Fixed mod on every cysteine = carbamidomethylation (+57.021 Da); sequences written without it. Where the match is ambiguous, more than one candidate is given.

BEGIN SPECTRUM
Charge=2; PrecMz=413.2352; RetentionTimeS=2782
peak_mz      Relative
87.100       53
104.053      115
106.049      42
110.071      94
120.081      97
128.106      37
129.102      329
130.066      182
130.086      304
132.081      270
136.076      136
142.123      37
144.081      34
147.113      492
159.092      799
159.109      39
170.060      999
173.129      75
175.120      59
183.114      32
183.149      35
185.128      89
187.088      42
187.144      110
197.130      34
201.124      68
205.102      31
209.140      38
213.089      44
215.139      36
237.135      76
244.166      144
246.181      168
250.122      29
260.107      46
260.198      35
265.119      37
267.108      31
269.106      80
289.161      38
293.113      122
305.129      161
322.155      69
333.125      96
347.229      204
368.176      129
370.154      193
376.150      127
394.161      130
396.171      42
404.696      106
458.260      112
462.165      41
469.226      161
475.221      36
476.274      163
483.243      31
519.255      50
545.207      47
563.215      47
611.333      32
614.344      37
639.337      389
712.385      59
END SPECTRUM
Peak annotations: 147.113 = y1+ +K, 244.166 = y2+ +P, 611.333 = y5+ +MHV, 712.385 = y6+ +T, 215.139 = b2+ +IT, 483.243 = b4+ +MH, 129.102 = y1-H2O+, 130.086 = y1-NH3+, 197.130 = b2-H2O+, 187.144 = a2+, 104.053 = Imm-M, 110.071 = Imm-H
Peptide: ITMHVPK
P(correct): 0.98
Modifications: none | Elemental formula: C37H64N10O9S | Calculated monoisotopic mass: 824.4578 Da | Mass error: -2.4 ppm | Intensity explained: 22% | Neutral mass: 824.456 Da

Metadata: The sample derives from Bombyx mori. Enzyme: trypsin. Spectra from Orbitrap Exploris 480, fragmentation method HCD.